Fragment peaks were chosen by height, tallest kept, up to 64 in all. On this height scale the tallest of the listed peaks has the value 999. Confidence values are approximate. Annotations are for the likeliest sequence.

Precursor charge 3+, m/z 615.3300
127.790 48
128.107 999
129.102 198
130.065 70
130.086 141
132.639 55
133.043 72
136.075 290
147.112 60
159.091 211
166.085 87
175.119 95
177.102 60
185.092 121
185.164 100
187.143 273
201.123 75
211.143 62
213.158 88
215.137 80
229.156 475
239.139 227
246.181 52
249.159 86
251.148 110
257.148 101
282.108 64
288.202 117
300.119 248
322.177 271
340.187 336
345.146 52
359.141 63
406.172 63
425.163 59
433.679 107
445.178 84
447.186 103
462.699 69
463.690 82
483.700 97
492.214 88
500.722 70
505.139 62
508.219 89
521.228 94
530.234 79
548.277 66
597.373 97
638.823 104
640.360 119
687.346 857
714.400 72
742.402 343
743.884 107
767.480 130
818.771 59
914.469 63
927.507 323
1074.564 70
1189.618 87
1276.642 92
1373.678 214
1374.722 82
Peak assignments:
- y1, 147.112
- y2, 246.181
- y5, 597.373
- y7, 767.480
- y8, 927.507
- y9, 1074.564
- y10, 1189.618
- y11, 1276.642
- y11^2+, 638.823
- y12, 1373.678
- y12^2+, 687.346
- y13^2+, 743.884
- b2, 257.148
- y1-H2O, 129.102
- y1-NH3, 130.086
- b2-H2O, 239.139
- b3-H2O, 340.187
- a1, 128.107
- a2, 229.156
- int(PS), 185.092
- int(LV-CO), 185.164
- int(TL-CO), 187.143
- int(LP), 211.143
- int(LV), 213.158
- int(TL), 215.137
- int(HL), 251.148
- int(PSD-H2O), 282.108
- int(PSD), 300.119
- int(PSDF), 447.186
- imm C(cam), 133.043
Shortlist:
1) (ac)-LTTLPSDFC(cam)GLTHLVK, 90%
Elemental formula: C83H134N20O25S | Calculated monoisotopic mass: 1842.9550 Da | Share of listed intensity explained: 64% | From protein: Leucine-rich repeat-containing protein 59 (LRRC59, Q96AG4) | Location: 51-66 | Protein's organism: Homo sapiens | Measured neutral mass: 1842.968 Da

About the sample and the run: The biological source of the sample is Homo sapiens. The sample: material: cultured cells; medium: RPMI 1640 with 10% fetal calf serum. Protease: trypsin. Peptide fragmentation: HCD.